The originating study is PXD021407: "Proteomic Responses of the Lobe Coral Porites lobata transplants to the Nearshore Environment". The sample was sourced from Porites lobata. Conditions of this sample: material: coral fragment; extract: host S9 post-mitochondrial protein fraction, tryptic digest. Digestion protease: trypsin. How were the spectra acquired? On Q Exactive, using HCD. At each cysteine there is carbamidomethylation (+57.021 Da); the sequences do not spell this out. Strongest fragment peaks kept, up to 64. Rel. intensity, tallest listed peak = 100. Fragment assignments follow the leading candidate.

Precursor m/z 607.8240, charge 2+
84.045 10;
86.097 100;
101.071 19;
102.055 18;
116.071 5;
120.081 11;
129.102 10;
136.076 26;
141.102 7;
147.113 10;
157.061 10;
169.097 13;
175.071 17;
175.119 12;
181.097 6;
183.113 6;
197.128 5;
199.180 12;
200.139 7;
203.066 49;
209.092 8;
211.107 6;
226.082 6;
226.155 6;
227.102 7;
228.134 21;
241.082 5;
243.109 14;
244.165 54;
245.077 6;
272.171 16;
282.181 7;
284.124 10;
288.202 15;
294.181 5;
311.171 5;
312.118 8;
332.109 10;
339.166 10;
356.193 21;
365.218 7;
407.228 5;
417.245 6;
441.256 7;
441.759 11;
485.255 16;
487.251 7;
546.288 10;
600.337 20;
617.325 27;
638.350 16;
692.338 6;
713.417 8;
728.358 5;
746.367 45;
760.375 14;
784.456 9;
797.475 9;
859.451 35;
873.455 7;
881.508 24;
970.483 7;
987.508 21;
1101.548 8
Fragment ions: y1 +R (175.119) | y2 +L (288.202) | y3 +E (417.245) | y4 +E (546.288) | y5 +A (617.325) | y6 +E (746.367) | y7 +L (859.451) | y8 +Q (987.508) | y9 +N (1101.548) | b2 +IN (228.134) | b3 +Q (356.193) | y6-H2O (728.358) | y8-NH3 (970.483) | y8-H2O++ (485.255) | b2-NH3 (211.107) | b3-NH3 (339.166) | a2 (200.139) | int. NQ (243.109) | imm E-H2O (84.045) | imm L/I (86.097) | imm Q (101.071) | imm E (102.055)
ID: INQLEAEELR
Match probability: 99%
Monoisotopic mass: 1213.6303 Da
Organism: Porites lobata
Precursor neutral mass: 1213.633 Da
Order not fixed by the main ion series: none